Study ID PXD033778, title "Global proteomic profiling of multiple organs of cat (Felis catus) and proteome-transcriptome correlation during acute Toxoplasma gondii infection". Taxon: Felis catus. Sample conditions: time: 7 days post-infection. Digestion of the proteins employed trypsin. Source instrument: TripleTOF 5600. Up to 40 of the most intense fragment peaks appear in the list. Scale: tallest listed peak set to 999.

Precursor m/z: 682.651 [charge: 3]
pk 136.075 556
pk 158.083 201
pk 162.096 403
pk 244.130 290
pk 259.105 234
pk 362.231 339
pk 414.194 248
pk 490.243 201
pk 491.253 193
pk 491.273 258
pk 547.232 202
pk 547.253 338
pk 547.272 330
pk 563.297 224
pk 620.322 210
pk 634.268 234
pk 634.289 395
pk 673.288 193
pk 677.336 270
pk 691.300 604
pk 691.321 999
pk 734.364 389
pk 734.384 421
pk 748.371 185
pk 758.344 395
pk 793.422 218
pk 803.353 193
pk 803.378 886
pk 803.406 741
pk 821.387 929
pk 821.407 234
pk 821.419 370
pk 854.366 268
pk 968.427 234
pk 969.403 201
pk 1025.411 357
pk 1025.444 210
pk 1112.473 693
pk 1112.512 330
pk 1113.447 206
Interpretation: [iTRAQ8plex]-GGSGGGGSISGGGYGSGGGSGGR, probability 99%
Formula: C73[13C]7H128N29[15N]O33
Intensity explained: 43%
Backbone bonds with an ion: 12 of 22
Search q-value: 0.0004
Protein: Keratin, type II cytoskeletal 2 epidermal (KRT2, P35908)
Position in protein: 550-572
Measured neutral mass: 2044.931 Da
Order taken from the database: G2-G5, G18-R23
Labelled peaks: immonium Y (136.075); int. GSGG (259.105); b1+ (362.231); y6+ (490.243); y7+ (547.253); b5+ (620.322); y8+ (634.289); y9-H2O+ (673.288); y9+ (691.321); b7+ (734.364); b8-H2O+ (803.406); b8+ (821.407); y10+ (854.366); y12+ (968.427); y13+ (1025.444); y14+ (1112.473)